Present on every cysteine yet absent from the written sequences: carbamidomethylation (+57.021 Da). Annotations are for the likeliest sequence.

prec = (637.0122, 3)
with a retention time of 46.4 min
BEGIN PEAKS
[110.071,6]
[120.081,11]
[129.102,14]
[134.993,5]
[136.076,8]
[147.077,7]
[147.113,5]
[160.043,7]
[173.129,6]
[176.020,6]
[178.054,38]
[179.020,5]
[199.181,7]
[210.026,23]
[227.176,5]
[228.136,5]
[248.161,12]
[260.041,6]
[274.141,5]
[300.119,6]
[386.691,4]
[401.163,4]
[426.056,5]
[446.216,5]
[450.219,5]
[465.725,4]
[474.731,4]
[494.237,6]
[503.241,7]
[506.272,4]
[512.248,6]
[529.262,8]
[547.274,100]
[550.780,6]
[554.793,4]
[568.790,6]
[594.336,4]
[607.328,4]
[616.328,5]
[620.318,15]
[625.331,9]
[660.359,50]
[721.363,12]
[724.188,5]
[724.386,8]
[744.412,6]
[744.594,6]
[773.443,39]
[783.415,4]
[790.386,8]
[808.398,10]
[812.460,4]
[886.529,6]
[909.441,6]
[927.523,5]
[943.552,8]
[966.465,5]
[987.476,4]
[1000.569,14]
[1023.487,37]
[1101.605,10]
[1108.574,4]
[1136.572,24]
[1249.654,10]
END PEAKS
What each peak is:
- 147.11: y(1) +K
- 248.16: y(2) +T
- 450.22: y(4) +SD
- 547.27: y(5) +P
- 274.14: y(5)^2
- 660.36: y(6) +L
- 773.44: y(7) +L
- 886.53: y(8) +L
- 943.55: y(9) +G
- 1000.57: y(10) +G
- 506.27: b(4)
- 620.32: b(5) +N
- 721.36: b(6) +T
- 808.40: b(7) +S
- 909.44: b(8) +T
- 966.47: b(9) +G
- 1023.49: b(10) +G
- 512.25: b(10)^2
- 1136.57: b(11) +L
- 568.79: b(11)^2
- 1249.65: b(12) +L
- 625.33: b(12)^2
- 129.10: y(1)-H2O
- 529.26: y(5)-H2O
- 790.39: b(7)-H2O
- 446.22: b(8)-H2O^2
- 474.73: b(9)-H2O^2
- 503.24: b(10)-H2O^2
- 616.33: b(12)-H2O^2
- 1108.57: a(11)
- 199.18: int(LL-CO)
- 227.18: int(LL)
- 228.14: int(GGL)
- 300.12: int(PSD)
- 120.08: immonium F
Putative IDs:
- TRTFNTSTGGLLLPSDTK, 99%
Mods: none
Elemental formula: C82H137N23O29
Precursor mass error: +10.2 ppm
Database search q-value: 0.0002
Protein: X-ray repair cross-complementing protein 6 (XRCC6, P12956)
Protein positions: 300-317
Neutral mass: 1908.015 Da

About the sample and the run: The sample comes from Homo sapiens. Experimental condition: genotype: wild type. Protease for the digest: trypsin. Run on Orbitrap Exploris 480.